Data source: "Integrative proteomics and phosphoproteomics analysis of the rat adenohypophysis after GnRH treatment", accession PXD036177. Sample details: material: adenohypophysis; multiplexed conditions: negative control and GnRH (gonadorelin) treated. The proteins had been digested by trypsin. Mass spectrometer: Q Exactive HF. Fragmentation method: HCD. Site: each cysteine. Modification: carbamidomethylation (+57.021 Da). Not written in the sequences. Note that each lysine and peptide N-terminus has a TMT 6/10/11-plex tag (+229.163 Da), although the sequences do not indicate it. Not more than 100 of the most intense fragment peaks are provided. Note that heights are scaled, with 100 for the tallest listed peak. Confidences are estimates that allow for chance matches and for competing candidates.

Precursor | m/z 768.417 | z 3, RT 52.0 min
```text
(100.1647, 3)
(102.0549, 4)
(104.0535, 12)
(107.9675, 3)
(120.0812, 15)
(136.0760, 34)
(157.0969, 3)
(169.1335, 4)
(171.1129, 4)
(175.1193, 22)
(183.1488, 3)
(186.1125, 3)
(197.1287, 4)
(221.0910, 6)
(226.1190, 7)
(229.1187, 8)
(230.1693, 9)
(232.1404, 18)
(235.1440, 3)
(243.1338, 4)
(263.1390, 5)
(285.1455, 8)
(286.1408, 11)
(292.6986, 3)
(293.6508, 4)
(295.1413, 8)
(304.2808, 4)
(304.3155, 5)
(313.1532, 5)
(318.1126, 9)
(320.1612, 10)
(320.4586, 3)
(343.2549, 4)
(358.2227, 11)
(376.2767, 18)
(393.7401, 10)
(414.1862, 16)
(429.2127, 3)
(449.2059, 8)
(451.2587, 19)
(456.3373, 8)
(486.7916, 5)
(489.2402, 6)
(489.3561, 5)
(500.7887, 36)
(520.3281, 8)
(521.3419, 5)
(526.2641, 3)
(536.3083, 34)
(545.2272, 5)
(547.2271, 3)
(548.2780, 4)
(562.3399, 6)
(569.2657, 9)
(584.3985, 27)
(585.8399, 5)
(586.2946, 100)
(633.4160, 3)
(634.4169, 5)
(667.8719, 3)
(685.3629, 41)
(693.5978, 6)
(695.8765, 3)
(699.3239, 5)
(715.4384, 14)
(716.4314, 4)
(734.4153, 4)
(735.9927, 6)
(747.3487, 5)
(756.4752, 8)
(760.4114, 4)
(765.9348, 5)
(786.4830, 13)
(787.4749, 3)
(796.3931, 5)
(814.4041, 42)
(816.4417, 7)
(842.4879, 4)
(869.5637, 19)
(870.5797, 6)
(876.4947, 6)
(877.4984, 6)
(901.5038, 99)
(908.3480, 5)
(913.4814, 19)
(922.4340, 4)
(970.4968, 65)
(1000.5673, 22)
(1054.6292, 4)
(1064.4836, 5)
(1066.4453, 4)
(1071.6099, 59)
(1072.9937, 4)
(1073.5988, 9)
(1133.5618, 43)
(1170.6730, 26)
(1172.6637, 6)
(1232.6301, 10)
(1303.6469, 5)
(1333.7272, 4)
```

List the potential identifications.
LLQMADVAVYGVEVPGAEGR - 99%

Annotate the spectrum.
586.2946 is y6; 901.5038 is b6; 970.4968 is y10; 1071.6099 is b8; 1133.5618 is y11; 814.4041 is y8; 685.3629 is y7; 136.0760 is imm Y; 584.3985 is b3; 1170.6730 is b9; 175.1193 is y1; 1000.5673 is b7; 913.4814 is y9; 232.1404 is y2; 715.4384 is b4; 786.4830 is b5; 104.0535 is imm M; 286.1408 is int(ADV); 1232.6301 is y12; 320.1612 is int(VYG); 569.2657 is y6-NH3; 230.1693 is whole tag; 318.1126 is int(MAD); 456.3373 is b2; 449.2059 is int(YGVE); 229.1187 is int(VE); 226.1190 is int(PGA); 221.0910 is int(YG); 489.2402 is y5; 263.1390 is int(VY); 796.3931 is y8-H2O; 293.6508 is y6++; 102.0549 is imm E; 197.1287 is int(VP); 169.1335 is int(VP-CO); 343.2549 is b1; 1333.7272 is b10; 171.1129 is int(VA); 235.1440 is int(VY-CO); 157.0969 is int(GV)

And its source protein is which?
Arachidonate--CoA ligase (Slc27a4, A6JTS4), residues 528 to 547.